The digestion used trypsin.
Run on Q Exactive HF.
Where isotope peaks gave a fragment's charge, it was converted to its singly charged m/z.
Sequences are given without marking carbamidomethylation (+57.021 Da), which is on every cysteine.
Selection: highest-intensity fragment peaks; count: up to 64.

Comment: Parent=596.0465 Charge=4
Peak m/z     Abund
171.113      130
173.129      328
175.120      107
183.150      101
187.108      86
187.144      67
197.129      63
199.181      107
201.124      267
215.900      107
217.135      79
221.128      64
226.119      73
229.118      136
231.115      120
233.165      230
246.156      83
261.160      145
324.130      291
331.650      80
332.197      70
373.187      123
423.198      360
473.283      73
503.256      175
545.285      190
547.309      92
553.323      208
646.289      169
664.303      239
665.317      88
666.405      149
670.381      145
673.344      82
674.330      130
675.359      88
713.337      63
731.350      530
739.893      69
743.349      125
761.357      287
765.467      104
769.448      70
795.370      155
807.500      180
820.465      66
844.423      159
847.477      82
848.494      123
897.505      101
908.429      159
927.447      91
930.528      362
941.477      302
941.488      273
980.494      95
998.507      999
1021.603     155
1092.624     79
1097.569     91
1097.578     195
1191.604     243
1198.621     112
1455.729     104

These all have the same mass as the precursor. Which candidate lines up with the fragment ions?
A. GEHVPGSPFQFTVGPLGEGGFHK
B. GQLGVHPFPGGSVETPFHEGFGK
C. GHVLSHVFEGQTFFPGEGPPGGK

A = GEHVPGSPFQFTVGPLGEGGFHK. b and y ions that find a matching peak: 14 for A, 1 for B and 2 for C.

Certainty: 99%
Marked peaks: 998.507: y10; 731.350: y7; 423.198: b4; 173.129: internal TV-CO; 324.130: b3; 761.357: b8; 941.488: y9; 201.124: internal TV; 664.303: b7; 1097.578: y11; 545.285: y5; 646.289: b7-H2O; 908.429: b9; 844.423: y8; 674.330: y6; 171.113: internal LG; 743.349: b8-H2O; 373.187: internal PFQ; 1198.621: y12; 1455.729: y14-H2O; 980.494: y10-H2O; 673.344: y13 2+; 197.129: internal VP; 713.337: y7-H2O